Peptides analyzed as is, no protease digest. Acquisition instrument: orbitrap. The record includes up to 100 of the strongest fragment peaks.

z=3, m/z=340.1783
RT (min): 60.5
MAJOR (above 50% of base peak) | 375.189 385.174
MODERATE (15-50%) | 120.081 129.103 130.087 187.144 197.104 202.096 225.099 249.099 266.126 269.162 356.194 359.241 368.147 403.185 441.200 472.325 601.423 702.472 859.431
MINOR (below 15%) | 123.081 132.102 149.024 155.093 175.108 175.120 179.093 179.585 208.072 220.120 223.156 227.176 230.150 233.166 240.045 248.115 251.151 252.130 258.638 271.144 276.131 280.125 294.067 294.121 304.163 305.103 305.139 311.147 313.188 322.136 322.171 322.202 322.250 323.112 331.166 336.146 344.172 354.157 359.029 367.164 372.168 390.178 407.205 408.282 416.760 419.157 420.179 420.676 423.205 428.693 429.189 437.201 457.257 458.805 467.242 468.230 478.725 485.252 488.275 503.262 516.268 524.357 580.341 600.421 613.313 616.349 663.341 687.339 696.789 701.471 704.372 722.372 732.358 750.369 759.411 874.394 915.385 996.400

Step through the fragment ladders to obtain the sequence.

With m/z 340.1783 and charge 3+, the precursor has a neutral mass of 1017.513 Da.

y-ion series, C-terminus onward, starting at 19.018 (water plus a proton):
y1 132.102: +113.084 = L/I
y2 269.162: +137.060 = H
y3 356.194: +87.032 = S
y4 503.262: +147.068 = F
y5 616.349: +113.087 = L/I
Gap between the last y ion and the whole peptide (MH+): 402.17 = an unread stretch

b fragments, read from the N-terminus, starting with one proton (1.007):
b2 266.126: +265.119 = a mass that would fit H + Q
b3 403.185: +137.059 = H
b4 516.268: +113.083 = L/I
b5 663.341: +147.073 = F
b6 750.369: +87.028 = S
Difference between MH+ less water and the last b ion: 250.14 = a mass that would fit H + L/I

Sequence with mass gaps: (265.119 Da)HLFSHL. Mass does not tell L from I, so L stands for either.

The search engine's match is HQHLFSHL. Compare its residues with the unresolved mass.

265.119 Da is HQ, whose residues add up to 265.117.
The whole peptide comes to 1017.514 Da, against 1017.513 measured.

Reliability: very high, 99%
Explained peaks: Imm-F = 120.081 | y1 = 132.102 | internal SH-CO = 197.104 | b3++ = 202.096 | internal SH = 225.099 | b2-H2O = 248.115 | b2-NH3 = 249.099 | y2-H2O = 251.151 | b4++ = 258.638 | b2 = 266.126 | y2 = 269.162 | internal FSH-H2O = 354.157 | y3 = 356.194 | internal FSH = 372.168 | a3 = 375.189 | b3-H2O = 385.174 | b3 = 403.185 | y4-H2O = 485.252 | a4 = 488.275 | y4 = 503.262 | b4 = 516.268 | y5 = 616.349 | b5 = 663.341 | a6 = 722.372 | b6-H2O = 732.358 | b6 = 750.369